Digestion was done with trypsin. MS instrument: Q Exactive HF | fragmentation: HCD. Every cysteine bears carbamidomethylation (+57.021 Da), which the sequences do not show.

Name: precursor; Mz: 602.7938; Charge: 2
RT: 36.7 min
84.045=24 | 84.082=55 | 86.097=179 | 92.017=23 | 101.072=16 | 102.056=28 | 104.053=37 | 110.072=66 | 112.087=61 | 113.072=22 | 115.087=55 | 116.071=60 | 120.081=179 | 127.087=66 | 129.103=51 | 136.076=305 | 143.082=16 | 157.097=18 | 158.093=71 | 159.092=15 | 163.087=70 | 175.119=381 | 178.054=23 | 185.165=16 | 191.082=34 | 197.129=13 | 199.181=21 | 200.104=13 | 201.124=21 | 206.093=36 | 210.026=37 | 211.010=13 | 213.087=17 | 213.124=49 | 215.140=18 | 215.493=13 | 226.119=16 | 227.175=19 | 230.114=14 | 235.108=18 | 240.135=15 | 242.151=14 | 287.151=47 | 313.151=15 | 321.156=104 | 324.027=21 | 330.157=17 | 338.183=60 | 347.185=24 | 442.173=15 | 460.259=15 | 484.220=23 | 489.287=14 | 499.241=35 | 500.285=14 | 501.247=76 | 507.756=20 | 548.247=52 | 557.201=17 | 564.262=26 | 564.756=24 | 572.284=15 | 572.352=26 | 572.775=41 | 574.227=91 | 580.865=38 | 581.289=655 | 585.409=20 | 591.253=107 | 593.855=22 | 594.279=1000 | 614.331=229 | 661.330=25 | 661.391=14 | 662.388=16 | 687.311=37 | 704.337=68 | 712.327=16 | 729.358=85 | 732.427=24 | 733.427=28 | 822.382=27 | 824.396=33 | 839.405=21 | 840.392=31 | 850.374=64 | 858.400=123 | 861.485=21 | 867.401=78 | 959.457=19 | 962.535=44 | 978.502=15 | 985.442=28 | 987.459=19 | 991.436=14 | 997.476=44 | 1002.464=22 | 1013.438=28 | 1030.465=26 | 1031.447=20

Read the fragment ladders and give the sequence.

At charge 2+, a precursor m/z of 602.7938 gives a neutral mass of 1203.573 Da.

y series | from C-terminus | start H2O + H+ (19.018):
y1 175.119: +156.101 = R
y2 338.183: +163.064 = Y
y3 501.247: +163.064 = Y
y4 614.331: +113.084 = L/I
y5 729.358: +115.027 = D
y6 858.400: +129.042 = E
Interval from the last y ion to the full peptide (MH+): 346.18 = a gap that this step does not resolve

The b-ion series, read from the N-terminus, with a start of 1.007 (one proton):
b1 191.082: +190.075 = F with the terminal +43.01
b2 347.185: +156.103 = R
b4 591.253: +244.068 = a mass that would fit D + E
b5 704.337: +113.084 = L/I
b6 867.401: +163.064 = Y
b7 1030.465: +163.064 = Y
MH+ less water exceeds the last b ion by 156.10, corresponding to R

For the matched peptide, (+43.01)-FREDLYYR, the calculated mass is 1203.567 Da. Note that the steps do not separate L from I.

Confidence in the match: 85%
Assignments: imm E-18 = 84.045, imm L/I = 86.097, imm E = 102.056, imm R-17 = 112.087, imm F = 120.081, imm Y = 136.076, y1-17 = 158.093, a1 = 163.087, y1 = 175.119, b1 = 191.082, y2-17 = 321.156, b2-17 = 330.157, y2 = 338.183, b2 = 347.185, y3-17 = 484.220, y7-17^2+ = 499.241, y3 = 501.247, y7^2+ = 507.756, b4-17 = 574.227, b4 = 591.253, precursor-17^2+ = 594.279, y4 = 614.331, b5-17 = 687.311, b5 = 704.337, y5-17 = 712.327, y5 = 729.358, a6 = 839.405, y6-18 = 840.392, b6-17 = 850.374, y6 = 858.400, b6 = 867.401, y7-17 = 997.476, a7 = 1002.464, b7-17 = 1013.438, b7 = 1030.465